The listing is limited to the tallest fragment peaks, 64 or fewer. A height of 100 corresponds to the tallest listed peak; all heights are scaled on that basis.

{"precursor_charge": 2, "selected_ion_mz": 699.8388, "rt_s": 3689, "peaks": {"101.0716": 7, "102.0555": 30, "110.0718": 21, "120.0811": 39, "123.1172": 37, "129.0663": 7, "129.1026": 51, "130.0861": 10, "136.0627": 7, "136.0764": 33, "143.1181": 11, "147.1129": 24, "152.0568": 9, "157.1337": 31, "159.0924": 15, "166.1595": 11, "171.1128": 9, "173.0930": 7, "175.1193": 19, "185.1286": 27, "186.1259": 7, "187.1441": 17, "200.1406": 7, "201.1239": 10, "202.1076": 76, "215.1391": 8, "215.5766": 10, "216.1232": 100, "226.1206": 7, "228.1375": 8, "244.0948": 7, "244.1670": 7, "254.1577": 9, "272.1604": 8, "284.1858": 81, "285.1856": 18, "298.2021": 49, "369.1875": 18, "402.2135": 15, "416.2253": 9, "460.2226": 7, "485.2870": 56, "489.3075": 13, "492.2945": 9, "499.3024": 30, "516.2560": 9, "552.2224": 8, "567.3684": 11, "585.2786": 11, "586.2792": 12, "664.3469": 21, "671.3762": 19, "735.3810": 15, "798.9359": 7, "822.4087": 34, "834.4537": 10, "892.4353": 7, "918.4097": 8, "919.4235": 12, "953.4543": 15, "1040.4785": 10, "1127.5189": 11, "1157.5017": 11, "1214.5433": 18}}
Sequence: ALSSSMSAGDFLGR [99%]
Mods: none
Theoretical neutral mass: 1397.6609 Da
Matched intensity: 22%
Bond coverage: 9 of 13
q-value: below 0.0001
From protein: Polymer-forming cytoskeletal protein (Esi_0006_0137, D8LQJ1)
Protein positions: 18-31
Precursor neutral mass: 1397.663 Da
Fragment ions: 120.0811 -> immonium F; 157.1337 -> a2; 175.1193 -> y1; 185.1286 -> b2; 244.0948 -> int AGD; 244.1670 -> a3; 272.1604 -> b3; 492.2945 -> y4; 664.3469 -> y6; 735.3810 -> y7; 822.4087 -> y8; 953.4543 -> y9; 1040.4785 -> y10; 1127.5189 -> y11; 1214.5433 -> y12

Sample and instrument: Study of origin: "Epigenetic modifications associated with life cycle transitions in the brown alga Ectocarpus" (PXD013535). The sample under study is from Ectocarpus siliculosus. The sample: strain: Ec32; material: histones from isolated nuclei; extract: acid-extracted histones, SDS-PAGE gel band, protease digest. Enzyme used for proteolysis: trypsin. Acquired on Q Exactive HF-X with HCD.